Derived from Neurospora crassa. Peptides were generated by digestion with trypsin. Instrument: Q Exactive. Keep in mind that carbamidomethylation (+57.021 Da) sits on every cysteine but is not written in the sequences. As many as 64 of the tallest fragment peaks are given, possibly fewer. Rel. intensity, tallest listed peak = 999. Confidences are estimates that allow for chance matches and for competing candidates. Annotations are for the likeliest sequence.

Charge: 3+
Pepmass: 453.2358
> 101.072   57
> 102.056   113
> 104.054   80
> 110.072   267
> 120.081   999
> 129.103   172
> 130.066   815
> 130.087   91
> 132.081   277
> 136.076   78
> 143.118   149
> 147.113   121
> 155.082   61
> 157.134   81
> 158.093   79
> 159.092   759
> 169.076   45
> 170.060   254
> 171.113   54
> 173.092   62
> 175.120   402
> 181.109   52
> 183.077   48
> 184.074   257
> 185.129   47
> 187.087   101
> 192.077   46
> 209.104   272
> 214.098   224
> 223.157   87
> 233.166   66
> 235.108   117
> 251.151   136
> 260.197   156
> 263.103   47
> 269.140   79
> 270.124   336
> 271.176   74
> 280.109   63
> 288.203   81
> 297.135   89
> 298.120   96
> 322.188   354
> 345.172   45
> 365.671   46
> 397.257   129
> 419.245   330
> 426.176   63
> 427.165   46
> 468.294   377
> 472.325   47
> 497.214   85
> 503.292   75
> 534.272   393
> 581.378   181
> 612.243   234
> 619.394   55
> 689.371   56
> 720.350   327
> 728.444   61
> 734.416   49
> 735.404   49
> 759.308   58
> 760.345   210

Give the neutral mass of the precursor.
Multiplying (m/z − 1.00728) by 3 gives a neutral mass of 1356.686 Da.

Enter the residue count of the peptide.
11 residues long.

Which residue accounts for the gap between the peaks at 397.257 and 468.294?
gap=71.037; residue=alanine (A); residue mass=71.037

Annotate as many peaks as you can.
147.113 is y1 +K, 260.197 is y2 +L, 397.257 is y3 +H, 468.294 is y4 +A, 581.378 is y5 +L, 728.444 is y6 +F, 129.103 is y1-H2O, 130.087 is y1-NH3, 297.135 is b2-H2O, 298.120 is b2-NH3, 426.176 is b3-H2O, 427.165 is b3-NH3, 497.214 is b4-H2O, 612.243 is b5-H2O, 759.308 is b6-H2O, 101.072 is a1, 322.188 is int(LAH), 102.056 is imm. E, 110.072 is imm. H, 120.081 is imm. F, 159.092 is imm. W

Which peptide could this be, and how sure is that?
QWEADFLAHLK
Est. probability: 0.99

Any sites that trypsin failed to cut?
Missed sites: 0.

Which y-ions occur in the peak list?
y1, y2, y3, y4, y5 and y6.

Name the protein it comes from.
ATP synthase subunit alpha, mitochondrial (atp-1, P37211), residues 504 to 514.